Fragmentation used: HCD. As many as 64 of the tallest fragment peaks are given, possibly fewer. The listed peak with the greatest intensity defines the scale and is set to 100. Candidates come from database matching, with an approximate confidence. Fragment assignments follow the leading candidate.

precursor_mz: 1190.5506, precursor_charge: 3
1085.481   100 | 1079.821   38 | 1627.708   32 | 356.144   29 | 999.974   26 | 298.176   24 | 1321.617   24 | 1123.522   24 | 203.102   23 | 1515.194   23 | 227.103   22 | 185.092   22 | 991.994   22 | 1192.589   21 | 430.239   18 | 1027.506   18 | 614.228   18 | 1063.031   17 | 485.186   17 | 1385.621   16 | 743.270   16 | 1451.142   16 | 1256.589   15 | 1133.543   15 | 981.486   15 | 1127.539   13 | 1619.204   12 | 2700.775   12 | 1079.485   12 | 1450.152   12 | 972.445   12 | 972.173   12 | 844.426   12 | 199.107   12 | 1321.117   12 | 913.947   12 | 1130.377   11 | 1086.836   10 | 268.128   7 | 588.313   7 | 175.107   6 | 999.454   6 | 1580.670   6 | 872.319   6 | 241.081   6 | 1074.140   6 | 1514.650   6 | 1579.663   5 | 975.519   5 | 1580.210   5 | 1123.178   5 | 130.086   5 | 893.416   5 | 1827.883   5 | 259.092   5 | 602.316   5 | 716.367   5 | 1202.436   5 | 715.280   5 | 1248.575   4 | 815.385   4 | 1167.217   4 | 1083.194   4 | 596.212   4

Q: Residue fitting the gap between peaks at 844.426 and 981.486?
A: Between the peaks lies a gap of 137.060, matching histidine (H), for which the residue mass is 137.059.

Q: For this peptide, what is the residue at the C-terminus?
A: It is serine (S).

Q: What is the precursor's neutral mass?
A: From (m/z − 1.00728) × 3 we get 3568.630 Da.

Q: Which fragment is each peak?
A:
m/z 430.239: y4
m/z 588.313: y6
m/z 716.367: y7
m/z 844.426: y8
m/z 981.486: y9
m/z 913.947: y16^2
m/z 991.994: y18^2
m/z 1027.506: y19^2
m/z 1063.031: y20^2
m/z 1127.539: y21^2
m/z 1256.589: y23^2
m/z 1321.117: y24^2
m/z 1385.621: y25^2
m/z 1450.152: y26^2
m/z 1514.650: y27^2
m/z 1627.708: y29^2
m/z 1085.481: y29^3
m/z 1123.178: y30^3
m/z 203.102: b2
m/z 1619.204: b29^2
m/z 185.092: b2-H2O
m/z 298.176: b3-H2O
m/z 175.107: a2
m/z 356.144: internal PEE
m/z 485.186: internal PEEE
m/z 614.228: internal PEEEE
m/z 743.270: internal PEEEEE
m/z 1321.617: y24^2 iso1

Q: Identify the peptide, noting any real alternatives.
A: TTIPEEEEEEEEAAGVVVEEELFHQQGTPRAS
Certainty: 0.99